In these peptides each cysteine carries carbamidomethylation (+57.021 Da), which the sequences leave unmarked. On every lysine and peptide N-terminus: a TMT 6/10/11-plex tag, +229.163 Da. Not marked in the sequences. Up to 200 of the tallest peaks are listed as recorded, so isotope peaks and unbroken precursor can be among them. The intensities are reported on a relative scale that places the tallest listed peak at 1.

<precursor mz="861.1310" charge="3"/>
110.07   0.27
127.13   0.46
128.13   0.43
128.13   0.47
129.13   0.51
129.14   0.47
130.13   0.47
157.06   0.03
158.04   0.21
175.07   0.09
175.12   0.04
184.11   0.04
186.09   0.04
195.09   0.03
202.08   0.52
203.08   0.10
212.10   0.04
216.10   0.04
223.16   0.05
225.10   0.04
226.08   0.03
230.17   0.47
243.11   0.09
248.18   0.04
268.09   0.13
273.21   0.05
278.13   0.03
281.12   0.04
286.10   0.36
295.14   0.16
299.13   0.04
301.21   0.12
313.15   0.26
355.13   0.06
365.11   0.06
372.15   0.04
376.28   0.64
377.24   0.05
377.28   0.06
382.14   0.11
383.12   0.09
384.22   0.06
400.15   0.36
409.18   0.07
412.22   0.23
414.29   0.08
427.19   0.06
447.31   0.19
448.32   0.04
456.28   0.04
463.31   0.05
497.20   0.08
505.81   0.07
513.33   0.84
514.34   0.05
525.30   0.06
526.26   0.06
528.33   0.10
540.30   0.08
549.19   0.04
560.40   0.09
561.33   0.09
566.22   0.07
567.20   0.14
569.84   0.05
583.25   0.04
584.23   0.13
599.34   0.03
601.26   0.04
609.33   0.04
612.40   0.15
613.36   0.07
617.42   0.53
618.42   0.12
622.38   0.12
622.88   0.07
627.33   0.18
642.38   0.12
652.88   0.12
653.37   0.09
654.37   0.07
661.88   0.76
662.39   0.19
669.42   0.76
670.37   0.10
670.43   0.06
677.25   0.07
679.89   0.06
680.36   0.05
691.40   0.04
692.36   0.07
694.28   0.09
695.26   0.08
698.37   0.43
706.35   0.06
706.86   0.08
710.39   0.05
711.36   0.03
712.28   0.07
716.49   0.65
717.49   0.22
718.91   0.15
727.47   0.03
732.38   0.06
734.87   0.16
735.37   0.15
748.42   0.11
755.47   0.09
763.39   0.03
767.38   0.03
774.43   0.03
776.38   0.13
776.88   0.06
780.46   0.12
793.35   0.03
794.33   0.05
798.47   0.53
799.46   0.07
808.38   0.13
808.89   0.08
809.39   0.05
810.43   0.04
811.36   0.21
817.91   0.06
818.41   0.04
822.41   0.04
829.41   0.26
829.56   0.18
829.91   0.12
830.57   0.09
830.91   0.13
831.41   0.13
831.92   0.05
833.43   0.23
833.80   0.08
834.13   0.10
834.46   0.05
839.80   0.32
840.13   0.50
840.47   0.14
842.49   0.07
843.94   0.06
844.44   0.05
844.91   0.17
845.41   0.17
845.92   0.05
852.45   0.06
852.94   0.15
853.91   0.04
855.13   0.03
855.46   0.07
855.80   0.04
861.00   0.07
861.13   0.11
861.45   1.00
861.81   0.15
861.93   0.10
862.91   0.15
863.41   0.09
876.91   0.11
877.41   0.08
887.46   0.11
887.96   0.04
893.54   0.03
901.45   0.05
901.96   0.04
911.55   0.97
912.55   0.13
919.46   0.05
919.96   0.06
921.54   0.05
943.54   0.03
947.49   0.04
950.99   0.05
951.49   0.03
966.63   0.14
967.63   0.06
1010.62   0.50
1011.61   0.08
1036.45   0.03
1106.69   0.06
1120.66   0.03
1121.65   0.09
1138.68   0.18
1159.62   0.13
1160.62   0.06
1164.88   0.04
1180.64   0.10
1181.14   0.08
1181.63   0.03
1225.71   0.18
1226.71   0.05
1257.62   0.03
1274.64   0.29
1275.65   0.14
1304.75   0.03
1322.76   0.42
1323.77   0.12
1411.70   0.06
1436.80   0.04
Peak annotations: 110.07 imm H, 127.13 tag reporter, 128.13 tag reporter, 128.13 tag reporter, 129.13 tag reporter, 129.14 tag reporter, 130.13 tag reporter, 230.17 intact tag, 273.21 a1, 301.21 b1, 376.28 y1, 377.28 y1 13C, 414.29 b2, 447.31 y2, 448.32 y2 13C, 528.33 b3, 560.40 y3, 617.42 y4, 618.42 y4 13C, 642.38 b4, 706.35 b11 2+, 706.86 b11 2+ 13C, 716.49 y5, 717.49 y5 13C, 727.47 a5, 734.87 b12 2+, 735.37 b12 2+ 13C, 755.47 b5, 808.38 b13 2+, 808.89 b13 2+ 13C, 809.39 b13 2+ 13C2, 829.56 y6, 830.57 y6 13C, 839.80 parent-CH4SO 3+, 840.13 parent-CH4SO 3+ 13C, 840.47 parent-CH4SO 3+ 13C2, 842.49 b6, 855.13 parent-H2O 3+, 855.46 parent-NH3 3+, 855.80 parent-NH3 3+ 13C, 861.13 parent 3+, 876.91 b14 2+, 877.41 b14 2+ 13C, 943.54 b7, 966.63 y7, 967.63 y7 13C, 1106.69 y9-CH4SO, 1159.62 b9, 1160.62 b9 13C, 1257.62 b10-NH3, 1274.64 b10, 1275.65 b10 13C, 1411.70 b11
Match: ALNNLSTTDDHGM[Oxidation]HIVGLAK [0.99]
PTMs: oxidation on M13 | Formula: C105[13C]8H187N29[15N]2O35S | Precursor error: -0.9 ppm | Explained intensity: 36% | Residues whose order the peaks leave open: T8-D9

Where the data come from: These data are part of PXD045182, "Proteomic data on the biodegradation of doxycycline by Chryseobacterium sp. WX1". This sample is of Chryseobacterium sp. P567 origin. The sample: strain: WX1; material: cells; time: 24 h; medium: doxycycline degradation medium. Protein cleavage by trypsin. Instrument: Orbitrap Exploris 480, HCD.